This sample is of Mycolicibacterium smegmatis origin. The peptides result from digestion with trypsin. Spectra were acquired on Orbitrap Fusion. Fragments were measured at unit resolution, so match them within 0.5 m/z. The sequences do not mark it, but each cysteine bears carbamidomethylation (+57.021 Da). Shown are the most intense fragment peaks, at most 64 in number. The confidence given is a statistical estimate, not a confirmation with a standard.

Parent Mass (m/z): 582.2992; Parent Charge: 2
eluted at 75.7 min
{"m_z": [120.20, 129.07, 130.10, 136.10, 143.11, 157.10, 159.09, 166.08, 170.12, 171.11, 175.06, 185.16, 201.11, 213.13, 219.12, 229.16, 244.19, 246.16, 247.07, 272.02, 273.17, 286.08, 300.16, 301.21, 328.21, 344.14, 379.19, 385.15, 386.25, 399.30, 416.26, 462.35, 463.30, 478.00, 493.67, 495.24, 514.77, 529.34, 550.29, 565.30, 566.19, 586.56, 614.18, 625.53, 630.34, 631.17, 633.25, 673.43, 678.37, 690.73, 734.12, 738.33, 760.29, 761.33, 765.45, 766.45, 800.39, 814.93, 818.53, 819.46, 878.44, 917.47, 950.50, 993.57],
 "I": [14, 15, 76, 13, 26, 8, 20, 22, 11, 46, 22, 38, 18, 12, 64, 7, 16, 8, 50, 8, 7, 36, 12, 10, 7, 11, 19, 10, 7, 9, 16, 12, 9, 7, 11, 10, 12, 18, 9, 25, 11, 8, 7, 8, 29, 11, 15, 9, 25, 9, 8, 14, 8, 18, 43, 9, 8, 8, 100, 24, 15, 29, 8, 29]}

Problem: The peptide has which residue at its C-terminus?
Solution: Arginine, i.e. R.

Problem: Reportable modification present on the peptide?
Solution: No modification to report.

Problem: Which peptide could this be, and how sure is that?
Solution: DMVGMTLAVAR (prob. 99%)

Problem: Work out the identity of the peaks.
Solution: y1-H2O (157.10) | y1 (175.06) | a2 (219.12) | y2 (246.16) | b2 (247.07) | b4-H2O (385.15) | y4 (416.26) | y5 (529.34) | y6 (630.34) | y6 M+1 (631.17) | y7 (761.33) | y8-H2O (800.39) | y8 (818.53) | y9 (917.47)

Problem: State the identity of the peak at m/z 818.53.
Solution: The ion at m/z 818.53 is y8, corresponding to the last 8 residues (GMTLAVAR), charge 1+.

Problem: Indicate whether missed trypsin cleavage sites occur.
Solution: Zero missed sites.

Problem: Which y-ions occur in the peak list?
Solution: y1, y2, y4, y5, y6, y7, y8 and y9.